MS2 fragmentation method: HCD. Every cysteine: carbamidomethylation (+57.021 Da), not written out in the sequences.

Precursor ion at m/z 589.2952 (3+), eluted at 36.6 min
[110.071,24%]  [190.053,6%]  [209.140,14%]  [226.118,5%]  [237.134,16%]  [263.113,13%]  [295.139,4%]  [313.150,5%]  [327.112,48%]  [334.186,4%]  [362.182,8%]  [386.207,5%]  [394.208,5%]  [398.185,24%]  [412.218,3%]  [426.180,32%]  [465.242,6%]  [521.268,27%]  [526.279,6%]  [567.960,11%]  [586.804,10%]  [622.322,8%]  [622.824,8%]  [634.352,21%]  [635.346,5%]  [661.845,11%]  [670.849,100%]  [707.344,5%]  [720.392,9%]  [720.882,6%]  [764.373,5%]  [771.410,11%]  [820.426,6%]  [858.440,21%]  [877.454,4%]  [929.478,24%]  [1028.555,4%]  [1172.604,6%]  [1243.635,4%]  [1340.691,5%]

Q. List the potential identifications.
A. (ac)-M(ox)HVPAGSVASHLGTTSR
Conf.: 0.99

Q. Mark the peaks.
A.
670.85  y14^2
327.11  b2
426.18  b3
521.27  y5
929.48  y9
110.07  immonium H
398.19  a3
634.35  y6
858.44  y8
237.13  internal-HV
209.14  internal-HV-28
263.11  b2-64
567.96  parent-64^3
661.85  y14-18^2
771.41  y7
586.80  y12^2
362.18  b3-64
622.82  y13^2 13C
622.32  y13^2
526.28  y16^3
1172.60  y12
465.24  y9^2
190.05  b1
313.15  internal-PAGS
386.21  y7^2
226.12  internal-PAG
1340.69  y14
334.19  internal-HVP
1028.56  y10
1243.64  y13
412.22  internal-PAGSV